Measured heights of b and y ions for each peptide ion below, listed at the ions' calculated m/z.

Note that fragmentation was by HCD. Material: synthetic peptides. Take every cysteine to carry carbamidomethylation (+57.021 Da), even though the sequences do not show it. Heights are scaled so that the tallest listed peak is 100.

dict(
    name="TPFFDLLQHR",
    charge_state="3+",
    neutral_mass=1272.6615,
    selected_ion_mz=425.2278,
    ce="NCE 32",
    mz_array=[156.593,175.119,199.108,220.622,277.164,312.178,333.706,346.176,391.219,440.236,464.754,493.245,538.288,553.320,586.814,608.271,666.405,721.356,781.432,928.500,1075.568],
    intensity_array=[5,32,13,4,7,44,16,5,13,100,37,3,36,45,11,15,24,6,45,25,6],
    ann=["y2^2+","y1","b2","y3^2+","y4^2+","y2","y5^2+","b3","y6^2+","y3","y7^2+","b4","y8^2+","y4","y9^2+","b5","y5","b6","y6","y7","y8"]
)

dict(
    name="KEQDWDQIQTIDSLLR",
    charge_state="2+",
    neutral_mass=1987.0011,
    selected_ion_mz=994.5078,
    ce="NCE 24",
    mz_array=[175.119,258.145,288.203,386.203,401.287,488.319,501.230,603.346,687.310,716.430,802.337,817.478,865.939,945.536,1043.479,1058.620,1171.538,1186.679,1301.706,1385.670,1487.785],
    intensity_array=[43,7,16,17,7,100,90,44,26,16,82,49,11,74,39,38,9,45,24,6,16],
    ann=["y1","b2","y2","b3","y3","y4","b4","y5","b5","y6","b6","y7","y14^2+","y8","b8","y9","b9","y10","y11","b11","y12"]
)

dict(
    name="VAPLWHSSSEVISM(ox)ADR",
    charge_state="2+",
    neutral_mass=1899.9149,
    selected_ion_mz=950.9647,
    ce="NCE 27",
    mz_array=[175.119,381.250,567.329,595.250,667.804,704.388,760.844,865.912,901.431,936.445,1023.478,1110.510,1197.542,1306.679,1334.600],
    intensity_array=[10,6,11,6,8,6,12,100,14,4,4,11,20,4,29],
    ann=["y1","b4","b5","y5","y12^2+","b6","y13^2+","y15^2+","y16^2+","y8","y9","y10","y11","b12","y12"]
)

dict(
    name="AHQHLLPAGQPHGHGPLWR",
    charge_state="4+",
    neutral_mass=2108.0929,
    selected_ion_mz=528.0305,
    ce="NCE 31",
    mz_array=[175.119,209.103,237.614,286.171,294.156,337.162,350.698,361.198,383.211,399.224,411.722,434.743,463.254,470.578,474.221,480.252,528.778,571.335,587.305,592.807,621.318,628.357,656.837,680.026,700.389,705.363,761.905,765.415,822.437,959.496,1056.549,1241.629],
    intensity_array=[8,7,7,2,32,8,19,2,3,2,2,1,1,42,41,6,55,3,37,1,20,12,21,1,13,100,6,6,14,5,16,1],
    ann=["y1","b2","b4^2+","y4^2+","b5^2+","b3","b6^2+","y2","y6^2+","b7^2+","y7^2+","b8^2+","b9^2+","y13^3+","b4","y8^2+","y9^2+","y4","b5","y10^2+","y11^2+","y5","y12^2+","y18^3+","b6","y13^2+","y14^2+","y6","y7","y8","y9","y11"]
)

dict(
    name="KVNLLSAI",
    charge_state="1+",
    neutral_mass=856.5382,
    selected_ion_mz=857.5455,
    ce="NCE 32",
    mz_array=[132.102,203.139,228.171,290.171,342.214,403.255,455.298,516.339,568.382,630.382,655.414,726.451],
    intensity_array=[2,6,4,6,31,4,68,2,100,3,39,54],
    ann=["y1","y2","b2","y3","b3","y4","b4","y5","b5","y6","b6","b7"]
)

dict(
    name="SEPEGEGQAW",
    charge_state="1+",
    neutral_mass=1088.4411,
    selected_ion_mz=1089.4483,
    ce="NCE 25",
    mz_array=[276.134,461.214,500.199,590.257,629.241,647.278,686.263,814.321,873.374,885.358],
    intensity_array=[2,3,2,2,11,10,4,23,100,32],
    ann=["y2","y4","b5","y5","b6","y6","b7","b8","y8","b9"]
)

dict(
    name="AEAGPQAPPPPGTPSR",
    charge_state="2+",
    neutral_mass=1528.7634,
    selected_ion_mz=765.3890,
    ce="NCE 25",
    mz_array=[175.119,201.087,262.151,272.124,329.146,359.204,404.719,426.198,453.246,460.251,488.764,517.273,552.793,554.257,601.320,614.326,625.294,629.831,665.349,711.378,722.347,729.870,808.431,819.400,905.484,916.452,976.521,1013.505,1070.526,1104.580,1171.574,1201.632,1258.654,1329.691,1355.659],
    intensity_array=[1,1,1,1,1,5,1,1,9,1,1,1,1,8,15,3,51,7,7,4,4,1,9,2,100,1,8,1,1,1,1,1,1,1,1],
    ann=["y1","b2","y2","b3","b4","y3","y8^2+","b5","y9^2+","y4","y10^2+","y5","y11^2+","b6","y12^2+","y6","b7","y13^2+","y14^2+","y7","b8","y15^2+","y8","b9","y9","b10","y10","b11","b12","y11","b13","y12","y13","y14","b15"]
)

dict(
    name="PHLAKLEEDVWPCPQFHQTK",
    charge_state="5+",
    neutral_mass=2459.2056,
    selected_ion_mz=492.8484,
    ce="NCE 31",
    mz_array=[147.113,235.119,248.160,257.143,348.203,376.219,381.519,395.235,419.240,443.233,459.756,513.278,517.269,523.248,547.335,566.803,571.774,659.843,660.346,788.392,788.405,885.458,918.504,1033.531,1045.488,1132.600],
    intensity_array=[9,77,11,2,11,9,19,2,14,52,17,16,64,24,8,29,61,6,25,9,9,100,5,12,6,8],
    ann=["y1","b2","y2","y4^2+","b3","y3","y9^3+","b7^2+","b4","y7^2+","b8^2+","y4","b9^2+","y8^2+","b5","b10^2+","y9^2+","b11^2+","y5","y19^3+","y6","y7","b8","b9","y8","b10"]
)

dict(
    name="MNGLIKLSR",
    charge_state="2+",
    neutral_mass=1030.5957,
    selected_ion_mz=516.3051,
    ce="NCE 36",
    mz_array=[175.119,246.091,252.169,262.151,303.112,308.711,365.253,375.235,393.763,416.196,450.785,503.330,529.280,616.414,729.498,770.459,786.520,900.562],
    intensity_array=[27,26,2,14,56,5,2,39,26,6,27,93,2,100,17,3,73,44],
    ann=["y1","b2","y4^2+","y2","b3","y5^2+","y6^2+","y3","y7^2+","b4","y8^2+","y4","b5","y5","y6","b7","y7","y8"]
)